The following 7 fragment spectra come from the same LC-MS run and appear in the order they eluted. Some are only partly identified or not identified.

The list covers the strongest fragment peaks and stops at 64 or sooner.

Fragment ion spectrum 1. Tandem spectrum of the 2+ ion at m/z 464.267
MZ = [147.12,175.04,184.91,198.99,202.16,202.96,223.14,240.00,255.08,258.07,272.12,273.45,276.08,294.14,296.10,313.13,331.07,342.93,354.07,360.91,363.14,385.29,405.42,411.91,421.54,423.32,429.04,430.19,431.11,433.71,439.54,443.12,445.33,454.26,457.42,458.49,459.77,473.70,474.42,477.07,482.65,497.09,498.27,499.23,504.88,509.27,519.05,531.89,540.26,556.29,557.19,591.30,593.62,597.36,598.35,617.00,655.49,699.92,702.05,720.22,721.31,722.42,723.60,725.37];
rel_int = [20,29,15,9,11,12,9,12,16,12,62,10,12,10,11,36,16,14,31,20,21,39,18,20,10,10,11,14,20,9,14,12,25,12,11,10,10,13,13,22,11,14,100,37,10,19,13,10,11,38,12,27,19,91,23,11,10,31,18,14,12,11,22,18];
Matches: {"DSQVLIPR": "near certain, 99%"}
Modifications: none
Bonds covered: 5 of 7
Assignments: 175.04 [y1+ or a2+] | 184.91 [b2-H2O+] | 202.96 [b2+] | 255.08 [y2-NH3+] | 272.12 [y2+] | 313.13 [b3-H2O+] | 331.07 [b3+] | 385.29 [y3+] | 430.19 [b4+] | 498.27 [y4+] | 499.23 [y4+ isotope] | 597.36 [y5+] | 598.35 [y5+ isotope] | 725.37 [y6+]

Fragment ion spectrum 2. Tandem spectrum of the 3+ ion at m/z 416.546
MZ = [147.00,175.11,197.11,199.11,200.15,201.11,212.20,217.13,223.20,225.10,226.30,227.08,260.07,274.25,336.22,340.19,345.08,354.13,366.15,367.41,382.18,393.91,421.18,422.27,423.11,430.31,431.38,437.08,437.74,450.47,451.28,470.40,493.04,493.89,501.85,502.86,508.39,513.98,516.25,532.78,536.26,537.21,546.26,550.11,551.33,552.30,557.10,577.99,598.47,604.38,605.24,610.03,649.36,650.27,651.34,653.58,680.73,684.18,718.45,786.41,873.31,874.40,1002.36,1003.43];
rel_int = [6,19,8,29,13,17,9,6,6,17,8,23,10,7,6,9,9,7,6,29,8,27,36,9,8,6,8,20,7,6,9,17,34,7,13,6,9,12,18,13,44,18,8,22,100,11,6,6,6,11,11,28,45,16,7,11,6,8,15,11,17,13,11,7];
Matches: {"FPESHLDFVR selected as M+1": "near certain, 99%"}
Modifications: none
Bonds covered: 9 of 9
Assignments: 175.11 [y1+] | 217.13 [a2+] | 227.08 [b2-H2O+] | 274.25 [y2+] | 367.41 [y9+++] | 393.91 [y6++] | 421.18 [y3+] | 422.27 [y3+ isotope] | 437.08 [y7++] | 501.85 [y8++] | 536.26 [y4+] | 537.21 [y4+ isotope] | 649.36 [y5+] | 650.27 [y5+ isotope] | 786.41 [y6+] | 873.31 [y7+] | 1002.36 [y8+] | 1003.43 [y8+ isotope]

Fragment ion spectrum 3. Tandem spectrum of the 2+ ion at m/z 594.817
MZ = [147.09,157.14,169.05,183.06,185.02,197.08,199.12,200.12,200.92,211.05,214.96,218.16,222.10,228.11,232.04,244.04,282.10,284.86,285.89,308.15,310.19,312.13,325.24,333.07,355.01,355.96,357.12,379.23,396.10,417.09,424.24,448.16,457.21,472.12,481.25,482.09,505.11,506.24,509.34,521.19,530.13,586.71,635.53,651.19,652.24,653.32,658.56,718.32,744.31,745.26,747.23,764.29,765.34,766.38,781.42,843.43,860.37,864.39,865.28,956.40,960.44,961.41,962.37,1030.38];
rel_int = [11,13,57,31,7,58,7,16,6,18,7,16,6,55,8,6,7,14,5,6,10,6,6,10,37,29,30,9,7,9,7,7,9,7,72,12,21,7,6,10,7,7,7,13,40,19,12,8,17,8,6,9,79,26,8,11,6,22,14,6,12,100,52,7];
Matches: {"LNPVLFGDN(deam)AK": "near certain, 99%"}
Modifications: deamidation on N9
Bonds covered: 9 of 10
Assignments: 147.09 [y1+] | 200.12 [a2+ or y2-H2O+] | 211.05 [b2-NH3+] | 218.16 [y2+] | 228.11 [b2+] | 244.04 [y5-H2O++] | 308.15 [b3-NH3+] | 325.24 [b3+] | 333.07 [y3+] | 424.24 [b4+] | 448.16 [y4+] | 481.25 [y9++] | 505.11 [y5+] | 506.24 [y5+ isotope] | 509.34 [a5+] | 652.24 [y6+] | 653.32 [y6+ isotope] | 747.23 [y7-H2O+] | 765.34 [y7+] | 766.38 [y7+ isotope] | 864.39 [y8+] | 865.28 [y8+ isotope] | 961.41 [y9+] | 962.37 [y9+ isotope]

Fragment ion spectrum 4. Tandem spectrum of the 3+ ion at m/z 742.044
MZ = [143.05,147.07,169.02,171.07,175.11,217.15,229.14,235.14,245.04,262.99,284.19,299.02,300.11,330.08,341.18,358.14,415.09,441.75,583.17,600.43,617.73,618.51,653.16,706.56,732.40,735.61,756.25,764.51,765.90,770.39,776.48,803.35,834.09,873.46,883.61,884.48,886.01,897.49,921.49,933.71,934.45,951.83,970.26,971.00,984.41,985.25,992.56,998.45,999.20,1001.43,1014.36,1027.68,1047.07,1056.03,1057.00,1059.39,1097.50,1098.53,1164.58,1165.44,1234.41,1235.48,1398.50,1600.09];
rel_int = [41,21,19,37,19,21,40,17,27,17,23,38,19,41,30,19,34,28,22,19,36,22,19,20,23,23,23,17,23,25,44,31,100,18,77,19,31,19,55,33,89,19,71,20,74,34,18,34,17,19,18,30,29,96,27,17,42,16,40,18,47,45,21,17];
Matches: {"LN(deam)ETVDGFIHISNLSSSYVK": "near certain, 98%"}
Modifications: deamidation on N2
Bonds covered: 12 of 19
Assignments: 147.07 [y1+] | 229.14 [b2+] | 330.08 [a3+] | 358.14 [b3+] | 583.17 [y5+] | 617.73 [y11++] | 653.16 [y6-NH3+] | 776.48 [y14++] | 834.09 [y15++] | 883.61 [y16++] | 897.49 [y8+] | 934.45 [y17++] | 984.41 [y9+] | 985.25 [y9+ isotope] | 998.45 [y18++] | 1047.07 [y19-H2O++] | 1056.03 [y19++] | 1097.50 [y10+] | 1098.53 [y10+ isotope] | 1234.41 [y11+] | 1235.48 [y11+ isotope]

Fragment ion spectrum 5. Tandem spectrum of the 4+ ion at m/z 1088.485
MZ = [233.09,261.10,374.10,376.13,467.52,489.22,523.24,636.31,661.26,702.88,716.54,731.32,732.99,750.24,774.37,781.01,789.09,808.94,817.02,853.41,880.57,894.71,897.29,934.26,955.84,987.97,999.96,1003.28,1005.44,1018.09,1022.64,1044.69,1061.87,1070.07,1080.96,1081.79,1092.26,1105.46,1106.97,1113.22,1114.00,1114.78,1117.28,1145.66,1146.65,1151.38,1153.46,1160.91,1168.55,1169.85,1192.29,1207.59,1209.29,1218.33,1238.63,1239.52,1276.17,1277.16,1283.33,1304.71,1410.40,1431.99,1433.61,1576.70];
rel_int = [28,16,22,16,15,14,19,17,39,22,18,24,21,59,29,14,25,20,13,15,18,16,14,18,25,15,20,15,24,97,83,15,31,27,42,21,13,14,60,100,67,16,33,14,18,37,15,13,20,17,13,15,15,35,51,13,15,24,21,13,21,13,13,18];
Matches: {"FDPYLNFDPGTMSPYQHGEVFVTEDGGETDLDLGHYER selected as M+3": "very likely, 85%"}
Modifications: none
Bonds covered: 16 of 37
Assignments: 523.24 [b4+] | 636.31 [b5+] | 661.26 [y5+] | 702.88 [y12++] | 731.32 [y13++] | 750.24 [b6+] | 774.37 [y6+] | 789.09 [y14++] | 853.41 [y15++] | 897.29 [b7+] | 1061.87 [y28+++] | 1113.22 [y30+++] | 1117.28 [y9+] | 1151.38 [y31+++] | 1169.85 [y21++] | 1218.33 [y10+] | 1276.17 [y34+++] | 1431.99 [y25++] | 1576.70 [y14+]

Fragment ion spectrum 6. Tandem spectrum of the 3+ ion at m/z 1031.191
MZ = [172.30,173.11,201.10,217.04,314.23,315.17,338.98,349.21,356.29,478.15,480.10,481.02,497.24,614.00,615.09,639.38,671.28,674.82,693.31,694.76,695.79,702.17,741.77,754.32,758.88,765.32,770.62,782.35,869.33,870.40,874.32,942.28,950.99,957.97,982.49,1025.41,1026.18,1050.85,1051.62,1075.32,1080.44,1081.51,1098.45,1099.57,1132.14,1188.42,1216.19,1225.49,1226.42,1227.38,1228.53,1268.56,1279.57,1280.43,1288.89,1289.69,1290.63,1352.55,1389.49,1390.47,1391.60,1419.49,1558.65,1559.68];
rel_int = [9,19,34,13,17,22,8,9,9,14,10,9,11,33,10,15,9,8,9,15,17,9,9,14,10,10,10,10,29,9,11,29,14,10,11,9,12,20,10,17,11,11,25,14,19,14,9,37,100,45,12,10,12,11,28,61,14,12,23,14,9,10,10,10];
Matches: {"SLISNPGC(cam)YPTASALGLYPFIDN(deam)HLIEK": "very likely, 95%"}
Modifications: carbamidomethylation on C8 and deamidation on N23
Bonds covered: 11 of 27
Assignments: 173.11 [a2+] | 201.10 [b2+] | 314.23 [b3+] | 497.24 [b5-H2O+] | 614.00 [y10++] | 639.38 [y5+] | 754.32 [y6+] | 869.33 [y7+] | 870.40 [y7+ isotope] | 982.49 [y8+] | 1025.41 [prec-H2O+++] | 1050.85 [y19++] | 1132.14 [y20++] | 1226.42 [y10+] | 1227.38 [y10+ isotope] | 1352.55 [b25++] | 1389.49 [y11+ or y25++] | 1419.49 [b14+]

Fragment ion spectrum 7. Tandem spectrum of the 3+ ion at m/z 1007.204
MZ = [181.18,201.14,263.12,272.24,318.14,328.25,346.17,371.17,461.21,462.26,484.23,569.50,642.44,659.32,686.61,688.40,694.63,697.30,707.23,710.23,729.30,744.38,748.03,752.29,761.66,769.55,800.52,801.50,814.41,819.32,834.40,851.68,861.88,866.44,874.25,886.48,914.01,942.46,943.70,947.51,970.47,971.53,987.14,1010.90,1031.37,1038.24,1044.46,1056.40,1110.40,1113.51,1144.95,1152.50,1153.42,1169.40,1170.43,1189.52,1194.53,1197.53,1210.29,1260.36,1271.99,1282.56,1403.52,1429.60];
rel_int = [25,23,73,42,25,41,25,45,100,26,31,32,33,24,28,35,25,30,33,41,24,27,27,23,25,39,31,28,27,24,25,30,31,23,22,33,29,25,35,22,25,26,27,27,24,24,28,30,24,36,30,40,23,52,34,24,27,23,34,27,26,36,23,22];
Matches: {"GAAGQAIQN(deam)M(ox)NIIFGLEETTGLKLAPTFP": "long shot, 35%", "GAAGQAIQNM(ox)NIIFGLEETTGLKLAPTFP selected as M+1": "long shot, 30%", "GAAGQAIQNM(ox)N(deam)IIFGLEETTGLKLAPTFP": "long shot, 10%"}
Assignments (best match): 263.12 [y2+] | 346.17 [y3-H2O+] | 461.21 [y4+] | 462.26 [y4+ isotope] | 697.30 [b8+] | 752.29 [b15++] | 886.48 [y8+] | 942.46 [b10-NH3+] | 943.70 [y9+] | 1031.37 [y19++] | 1044.46 [y10+] | 1056.40 [b11-NH3+] | 1282.56 [y23++ or b13-NH3+]

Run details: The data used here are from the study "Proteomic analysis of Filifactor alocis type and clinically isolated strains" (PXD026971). Sampled organism(s): Filifactor alocis. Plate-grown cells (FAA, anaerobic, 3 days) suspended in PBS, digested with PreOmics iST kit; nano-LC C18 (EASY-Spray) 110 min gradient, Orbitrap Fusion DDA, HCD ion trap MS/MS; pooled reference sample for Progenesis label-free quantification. Recorded for this sample: material: cells; medium: fastidious anaerobe agar; time: 3 days; extract: tryptic digest (PreOmics iST). Digestion: trypsin. The spectra come from Orbitrap Fusion, and fragmentation was by HCD. MS2 resolution: low (0.5 m/z tolerance).